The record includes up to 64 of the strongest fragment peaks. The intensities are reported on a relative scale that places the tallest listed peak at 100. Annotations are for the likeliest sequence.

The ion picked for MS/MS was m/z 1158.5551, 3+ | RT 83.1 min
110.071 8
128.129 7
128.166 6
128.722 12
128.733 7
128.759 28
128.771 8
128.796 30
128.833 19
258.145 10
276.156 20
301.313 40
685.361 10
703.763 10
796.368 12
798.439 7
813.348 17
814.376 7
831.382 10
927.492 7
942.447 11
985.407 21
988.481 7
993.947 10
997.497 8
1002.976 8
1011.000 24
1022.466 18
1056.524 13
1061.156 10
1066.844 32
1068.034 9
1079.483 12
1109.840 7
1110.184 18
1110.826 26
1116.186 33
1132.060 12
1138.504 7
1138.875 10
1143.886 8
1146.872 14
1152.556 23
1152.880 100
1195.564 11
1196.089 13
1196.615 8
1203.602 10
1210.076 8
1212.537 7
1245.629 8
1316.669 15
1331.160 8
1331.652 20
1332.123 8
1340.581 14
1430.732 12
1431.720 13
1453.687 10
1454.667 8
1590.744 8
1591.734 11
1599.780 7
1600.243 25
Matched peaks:
ion	m/z
y2 +EK	276.156
y6	813.348
y8 +GD	985.407
y10 +QV	1212.537
y11 +Q	1340.581
y12 +I	1453.687
y13 +H	1590.744
y14 2+ +A	831.382
y17 2+ +PNN	993.947
y18 2+ +G	1022.466
y19 2+ +N	1079.483
b6	685.361
b7 +L	798.439
b8 +E	927.492
b9 +E	1056.524
b10 +F	1203.602
b11 +I	1316.669
b12 +N	1430.732
b18 2+	1011.000
b24 2+	1331.160
b28 2+	1599.780
y2-H2O	258.145
p-H2O 3+	1152.556
p-NH3 3+	1152.880
Imm-H	110.071
b24 2+ isotope	1331.652
y13 isotope	1591.734
Candidates: {"TNRLAELEEFINGPNNAHIQQVGDRCYDEK": "almost certain"}
Modified residues: none
Theoretical neutral mass: 3472.6430 Da
Mass error: +0.1 ppm
Bonds covered: 16 of 29
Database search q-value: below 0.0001
Observed mass: 3472.643 Da
Order not shown by the fragments: T1-E6, P14-N16, Q21-V22, G23-D24, R25-D28, E29-K30

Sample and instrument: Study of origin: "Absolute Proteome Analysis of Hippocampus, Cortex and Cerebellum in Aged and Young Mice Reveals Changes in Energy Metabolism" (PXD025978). The biological source of the sample is Mus musculus. Experimental condition: strain: C57BL/10J; extract: SDS lysate, MED FASP LysC and trypsin digest. Proteins were cut into peptides with trypsin. Instrument: Q Exactive HF; fragmentation: HCD.